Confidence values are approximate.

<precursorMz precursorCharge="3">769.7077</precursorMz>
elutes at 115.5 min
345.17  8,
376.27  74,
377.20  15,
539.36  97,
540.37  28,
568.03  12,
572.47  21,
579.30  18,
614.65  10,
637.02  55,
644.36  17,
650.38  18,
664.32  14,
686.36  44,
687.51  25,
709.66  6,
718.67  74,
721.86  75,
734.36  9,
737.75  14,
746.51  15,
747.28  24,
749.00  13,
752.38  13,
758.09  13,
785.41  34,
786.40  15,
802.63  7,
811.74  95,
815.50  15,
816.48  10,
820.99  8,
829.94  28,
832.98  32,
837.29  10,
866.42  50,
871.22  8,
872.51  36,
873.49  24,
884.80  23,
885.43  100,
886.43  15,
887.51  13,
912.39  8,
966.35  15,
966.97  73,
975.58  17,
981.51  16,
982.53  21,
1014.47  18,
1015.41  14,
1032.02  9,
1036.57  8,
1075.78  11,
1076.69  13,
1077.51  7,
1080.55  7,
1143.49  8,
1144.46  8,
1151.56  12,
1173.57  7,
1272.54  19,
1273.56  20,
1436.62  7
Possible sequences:
- [TMT6plex]-N[Deamidated]PDDITQEEYGEFYK[TMT6plex]	0.95
Mods: a TMT 6/10/11-plex tag on the N-terminus, deamidation on N1 and a TMT 6/10/11-plex tag on K15 | Precursor mass error: +0.7 ppm | Share of listed intensity explained: 51% | Bonds covered: 10 of 14 | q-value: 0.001 | From protein: Heat shock protein HSP 90-beta (HSP90AB1, P08238) | Residues: 292-306 | Observed mass: 2306.101 Da
Peak assignments: b1 = 345.17, y1 = 376.27, y1 iso1 = 377.20, y2 = 539.36, y2 iso1 = 540.37, b8++ = 572.47, b9++ = 637.02, y3 = 686.36, y3 iso1 = 687.51, b10++ = 718.67, b11++ = 747.28, b5 = 785.41, b5 iso1 = 786.40, b12-H2O++ = 802.63, b12++ = 811.74, y4 = 815.50, y4 iso1 = 816.48, y5 = 872.51, y5 iso1 = 873.49, b13++ = 884.80, b14++ = 966.35, b7 = 1014.47, b7 iso1 = 1015.41, b8 = 1143.49, b9 = 1272.54

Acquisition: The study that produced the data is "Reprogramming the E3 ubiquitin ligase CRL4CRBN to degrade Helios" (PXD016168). The sample was prepared from Homo sapiens. Experimental condition: run type: fraction series; strain: Jurkat; material: cells; health: T-cell acute lymphoblastic leukemia cell line; time: 4 hours; tmt channels: vehicle (DMSO) x3, ALV1 1 µM, ALV2 1 µM; fraction: 2. The protease used was trypsin. The mass spectrometer used was Orbitrap Fusion Lumos, with CID as the fragmentation method. Fragments were measured at unit resolution, so match them within 0.5 m/z.